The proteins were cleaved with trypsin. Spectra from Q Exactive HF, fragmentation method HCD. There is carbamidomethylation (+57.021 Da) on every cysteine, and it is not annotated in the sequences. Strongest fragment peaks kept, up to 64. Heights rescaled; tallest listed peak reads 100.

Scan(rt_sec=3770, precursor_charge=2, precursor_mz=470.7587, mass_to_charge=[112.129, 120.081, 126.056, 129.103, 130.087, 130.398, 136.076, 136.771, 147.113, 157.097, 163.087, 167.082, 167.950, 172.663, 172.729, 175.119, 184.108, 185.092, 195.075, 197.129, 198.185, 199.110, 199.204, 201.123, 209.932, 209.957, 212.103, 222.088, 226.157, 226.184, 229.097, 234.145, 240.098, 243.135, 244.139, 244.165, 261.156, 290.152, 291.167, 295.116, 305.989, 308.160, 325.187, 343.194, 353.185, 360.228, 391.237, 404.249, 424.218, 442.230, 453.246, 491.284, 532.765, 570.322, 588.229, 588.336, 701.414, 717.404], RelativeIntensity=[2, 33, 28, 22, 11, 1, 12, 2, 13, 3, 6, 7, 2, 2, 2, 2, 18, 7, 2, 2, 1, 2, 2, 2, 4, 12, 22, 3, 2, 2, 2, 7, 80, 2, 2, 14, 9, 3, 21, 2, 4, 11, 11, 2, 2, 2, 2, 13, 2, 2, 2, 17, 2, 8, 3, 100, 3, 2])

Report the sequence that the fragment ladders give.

The precursor at m/z 470.7587, charge 2+, has a neutral mass of 939.503 Da.

Start at 19.018 (water plus a proton) and follow the y series from the C-terminus:
y1 147.113: +128.095 = K
y2 234.145: +87.032 = S
y3 291.167: +57.022 = G
y4 404.249: +113.082 = L/I
y5 491.284: +87.035 = S
y6 588.336: +97.052 = P
y7 701.414: +113.078 = L/I
Subtract the last y ion from the whole peptide (MH+): 239.10 = residues left unassigned

Start at 1.007 (a proton) and follow the b series from the N-terminus:
b1 126.056: +125.049 = P with the terminal +27.99
b2 240.098: +114.042 = N
b3 353.185: +113.087 = L/I

The peptide assignment is (fo)-PNLPSLGSK, for which the calculated mass is 939.503 Da. The ladders do not distinguish L from I.

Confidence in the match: 85%
Annotation:
  588.336 y6
  240.098 b2
  126.056 b1
  129.103 y1-H2O
  212.103 a2
  291.167 y3
  491.284 y5
  404.249 y4
  147.113 y1
  325.187 a3
  130.087 y1-NH3
  570.322 y6-H2O
  185.092 internal PS
  234.145 y2
  167.082 internal PS-H2O
  701.414 y7
  157.097 internal PS-CO
  222.088 b2-H2O
  442.230 internal PSLGS
  353.185 b3
  201.123 internal SL